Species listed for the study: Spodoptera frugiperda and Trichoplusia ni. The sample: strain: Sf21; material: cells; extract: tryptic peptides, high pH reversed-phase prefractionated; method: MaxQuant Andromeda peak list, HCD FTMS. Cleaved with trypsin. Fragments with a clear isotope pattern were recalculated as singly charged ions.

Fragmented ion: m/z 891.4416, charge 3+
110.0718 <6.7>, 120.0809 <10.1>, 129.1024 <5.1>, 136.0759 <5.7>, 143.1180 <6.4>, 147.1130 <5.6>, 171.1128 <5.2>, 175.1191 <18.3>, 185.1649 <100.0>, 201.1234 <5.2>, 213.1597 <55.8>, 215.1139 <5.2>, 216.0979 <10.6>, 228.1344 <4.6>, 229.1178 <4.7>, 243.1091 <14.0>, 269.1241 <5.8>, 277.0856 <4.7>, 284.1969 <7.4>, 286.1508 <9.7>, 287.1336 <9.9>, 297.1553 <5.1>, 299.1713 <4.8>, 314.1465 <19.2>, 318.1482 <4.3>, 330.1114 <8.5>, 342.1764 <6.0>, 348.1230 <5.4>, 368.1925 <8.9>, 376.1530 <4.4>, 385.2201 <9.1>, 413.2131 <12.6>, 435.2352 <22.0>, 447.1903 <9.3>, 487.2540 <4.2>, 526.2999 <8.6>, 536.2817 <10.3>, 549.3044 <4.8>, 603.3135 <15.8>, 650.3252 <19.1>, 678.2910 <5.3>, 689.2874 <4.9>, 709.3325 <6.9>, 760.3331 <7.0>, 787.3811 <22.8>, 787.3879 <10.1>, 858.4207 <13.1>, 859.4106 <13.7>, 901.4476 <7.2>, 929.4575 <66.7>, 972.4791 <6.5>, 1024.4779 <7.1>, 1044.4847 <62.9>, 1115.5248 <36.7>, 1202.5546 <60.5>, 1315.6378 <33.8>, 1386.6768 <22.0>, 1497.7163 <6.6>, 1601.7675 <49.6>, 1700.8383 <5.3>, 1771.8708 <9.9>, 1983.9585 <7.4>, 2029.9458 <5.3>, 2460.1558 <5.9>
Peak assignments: [(175.1191, "y1 +R"), (435.2352, "y3 +PY"), (536.2817, "y4 +T"), (650.3252, "y5 +N"), (787.3879, "y6 +H"), (858.4207, "y7 +A"), (929.4575, "y8 +A"), (1044.4847, "y9 +N(deam)"), (1115.5248, "y10 +A"), (1202.5546, "y11 +S"), (1315.6378, "y12 +L"), (1386.6768, "y13 +A"), (1601.7675, "y15 +SQ"), (1700.8383, "y16 +V"), (1771.8708, "y17 +A"), (1024.4779, "y19^2 +EM(ox)"), (2460.1558, "y25"), (213.1597, "b2 +LV"), (284.1969, "b3 +A"), (526.2999, "b7"), (901.4476, "b10 +VEM(ox)"), (972.4791, "b11 +A"), (1497.7163, "y14-NH3"), (1983.9585, "y19-CH4SO"), (2029.9458, "y19-H2O"), (185.1649, "a2"), (143.1180, "internal VA-CO"), (171.1128, "internal VA"), (201.1234, "internal LS"), (216.0979, "internal SQ"), (228.1344, "internal VAG"), (229.1178, "internal VE"), (243.1091, "internal AGGG"), (269.1241, "internal SQA-H2O"), (277.0856, "internal EM(ox)"), (287.1336, "internal SQA"), (318.1482, "internal M(ox)AV"), (330.1114, "internal EM(ox)A-H2O"), (348.1230, "internal EM(ox)A"), (376.1530, "internal VEM(ox)"), (447.1903, "internal AVEM(ox)"), (110.0718, "Imm-H"), (136.0759, "Imm-Y")]
Possible peptides:
#1 LVAGGGAVEM(ox)AVSQALSAN(deam)AAHNTPYR	0.99
Elemental formula: C113H182N34O39S
Bonds covered: 19 of 26
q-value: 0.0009
Protein: T-complex protein 1 subunit gamma (LOC118274007, A0A2H1VVJ7)
Protein's organism: Spodoptera frugiperda
Precursor neutral mass: 2671.303 Da
Order not fixed by the main ion series: L1-V2, G4-A7, E9-M10, S13-Q14, P25-Y26